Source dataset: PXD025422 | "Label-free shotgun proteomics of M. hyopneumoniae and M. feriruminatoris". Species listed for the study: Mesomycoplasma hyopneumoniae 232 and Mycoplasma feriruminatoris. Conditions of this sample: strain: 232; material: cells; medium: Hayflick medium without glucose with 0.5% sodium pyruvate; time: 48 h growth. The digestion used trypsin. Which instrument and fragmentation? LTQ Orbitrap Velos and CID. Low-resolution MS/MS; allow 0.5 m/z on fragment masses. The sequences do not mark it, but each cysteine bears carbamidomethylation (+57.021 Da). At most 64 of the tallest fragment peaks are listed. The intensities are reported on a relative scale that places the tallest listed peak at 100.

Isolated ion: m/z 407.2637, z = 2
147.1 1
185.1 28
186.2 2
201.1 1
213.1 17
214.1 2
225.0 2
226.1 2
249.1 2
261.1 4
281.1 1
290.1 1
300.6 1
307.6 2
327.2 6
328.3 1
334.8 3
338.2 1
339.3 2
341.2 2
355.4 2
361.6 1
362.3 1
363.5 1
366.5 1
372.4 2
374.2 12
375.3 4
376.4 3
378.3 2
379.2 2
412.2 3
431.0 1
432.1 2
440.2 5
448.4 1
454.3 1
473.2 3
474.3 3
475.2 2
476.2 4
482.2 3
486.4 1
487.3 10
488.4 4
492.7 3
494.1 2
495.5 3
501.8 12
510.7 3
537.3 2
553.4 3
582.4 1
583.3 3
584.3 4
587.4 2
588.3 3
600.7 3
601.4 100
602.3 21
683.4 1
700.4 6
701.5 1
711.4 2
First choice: LVNIINK (99%)
Modified residues: none
Formula: C37H68N10O10
Theoretical neutral mass: 812.5120 Da
Mass error: +1.1 ppm
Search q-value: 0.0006
Order not shown by the fragments: N6-K7
Peaks accounted for:
  185.1 a2
  213.1 b2
  261.1 y2
  327.2 b3
  374.2 y3
  375.3 y3 M+1
  440.2 b4
  487.3 y4
  488.4 y4 M+1
  553.4 b5
  584.3 y5-NH3
  601.4 y5
  602.3 y5 M+1
  700.4 y6
  701.5 y6 M+1